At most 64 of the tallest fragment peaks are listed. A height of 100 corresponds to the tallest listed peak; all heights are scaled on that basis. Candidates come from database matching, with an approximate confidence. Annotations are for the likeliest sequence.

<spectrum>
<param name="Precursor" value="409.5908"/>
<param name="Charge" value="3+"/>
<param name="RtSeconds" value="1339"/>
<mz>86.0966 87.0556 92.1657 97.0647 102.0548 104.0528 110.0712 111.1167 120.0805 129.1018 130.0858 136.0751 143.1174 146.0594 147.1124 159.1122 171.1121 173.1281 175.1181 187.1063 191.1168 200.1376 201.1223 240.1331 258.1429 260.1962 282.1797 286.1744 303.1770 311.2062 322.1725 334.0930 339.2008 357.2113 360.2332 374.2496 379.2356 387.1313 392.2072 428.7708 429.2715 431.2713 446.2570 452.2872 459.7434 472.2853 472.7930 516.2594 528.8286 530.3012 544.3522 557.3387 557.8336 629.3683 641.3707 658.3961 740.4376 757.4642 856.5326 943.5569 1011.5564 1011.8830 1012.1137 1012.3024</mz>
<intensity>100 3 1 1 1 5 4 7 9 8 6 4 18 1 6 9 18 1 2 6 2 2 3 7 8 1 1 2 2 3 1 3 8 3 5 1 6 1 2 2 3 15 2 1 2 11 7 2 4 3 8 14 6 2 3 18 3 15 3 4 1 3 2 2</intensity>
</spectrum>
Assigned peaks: y1 +K (147.1124), y3 +GR (360.2332), y4 +A (431.2713), y5 +L (544.3522), y6 +N (658.3961), y7 +V (757.4642), y7++ (379.2356), y8 +V (856.5326), y8++ (428.7708), y9 +S (943.5569), y9++ (472.2853), y10++ +L (528.8286), y11++ +G (557.3387), b2 +IG (171.1121), y1-H2O (129.1018), y1-NH3 (130.0858), y6-NH3 (641.3707), y7-NH3 (740.4376), b5-H2O (452.2872), a2 (143.1174), SV-CO internal (159.1122), LS-CO internal (173.1281), SV internal (187.1063), LS internal (201.1223), GLS-H2O internal (240.1331), GLS internal (258.1429), SVV internal (286.1744), GLSV internal (357.2113), imm L/I (86.0966), imm N (87.0556)
Matches:
#1 IGLSVVNLAGRK | near certain
Chemical formula: C54H99N17O15
Mass error: -0.1 ppm
Matched intensity: 76%
Backbone bonds with an ion: 10 of 11
Taxon: Caulobacter vibrioides
Order not fixed by the main ion series: G10-R11

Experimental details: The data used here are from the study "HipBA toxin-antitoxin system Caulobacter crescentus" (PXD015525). The sample material stems from Caulobacter vibrioides NA1000. Recorded for this sample: strain: NA1000; material: cells; genotype: wild type; time: exponential phase; medium: PYE; extract: SCX fraction, IMAC phosphopeptide enrichment. Enzyme used for proteolysis: trypsin. Which instrument and fragmentation? Q Exactive and HCD.